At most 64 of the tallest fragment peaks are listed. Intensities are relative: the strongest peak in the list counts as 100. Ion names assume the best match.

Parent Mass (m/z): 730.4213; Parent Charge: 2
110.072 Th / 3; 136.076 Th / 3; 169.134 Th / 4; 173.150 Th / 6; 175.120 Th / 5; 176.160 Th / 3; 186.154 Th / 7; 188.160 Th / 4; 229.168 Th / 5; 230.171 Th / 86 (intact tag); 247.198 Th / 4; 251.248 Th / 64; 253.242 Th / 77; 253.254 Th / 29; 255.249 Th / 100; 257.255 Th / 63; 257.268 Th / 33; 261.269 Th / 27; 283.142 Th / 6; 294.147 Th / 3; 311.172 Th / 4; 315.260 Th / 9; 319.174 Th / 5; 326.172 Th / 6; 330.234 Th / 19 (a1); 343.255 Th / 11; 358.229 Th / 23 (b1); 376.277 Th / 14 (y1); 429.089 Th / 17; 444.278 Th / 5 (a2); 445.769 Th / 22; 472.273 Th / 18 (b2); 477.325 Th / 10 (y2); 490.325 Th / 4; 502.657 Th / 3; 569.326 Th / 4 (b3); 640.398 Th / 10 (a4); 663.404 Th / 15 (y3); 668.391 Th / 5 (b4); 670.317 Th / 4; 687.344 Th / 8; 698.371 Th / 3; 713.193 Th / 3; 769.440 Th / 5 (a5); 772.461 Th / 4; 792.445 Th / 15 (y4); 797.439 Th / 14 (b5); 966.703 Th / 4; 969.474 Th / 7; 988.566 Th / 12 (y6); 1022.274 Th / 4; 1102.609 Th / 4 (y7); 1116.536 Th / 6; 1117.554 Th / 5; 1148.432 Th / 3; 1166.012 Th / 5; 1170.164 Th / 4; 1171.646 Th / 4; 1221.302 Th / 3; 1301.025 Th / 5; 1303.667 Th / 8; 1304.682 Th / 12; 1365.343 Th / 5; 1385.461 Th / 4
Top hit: (tmt)-QNPVEWTK(tmt)
Probability correct: 0.99
Formula: C61[13C]8H108N14[15N]2O18
Monoisotopic mass: 1458.8237 Da
Explained intensity: 29%
Bond coverage: 7 of 7
Protein match: Alpha-1,4 glucan phosphorylase (A0A3Q2CIL7)
Stretches of unproven order: none

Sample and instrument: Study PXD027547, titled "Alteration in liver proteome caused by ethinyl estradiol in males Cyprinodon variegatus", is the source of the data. Species: Cyprinodon variegatus. The sample: run type: fraction series; material: liver; sex: male; TMT mix: 5 ethinyl estradiol 100 ng/L pools and 5 solvent control (DMSO) pools; time: 7 days exposure. Protein cleavage by trypsin. What were the spectra measured on? LTQ Orbitrap Elite.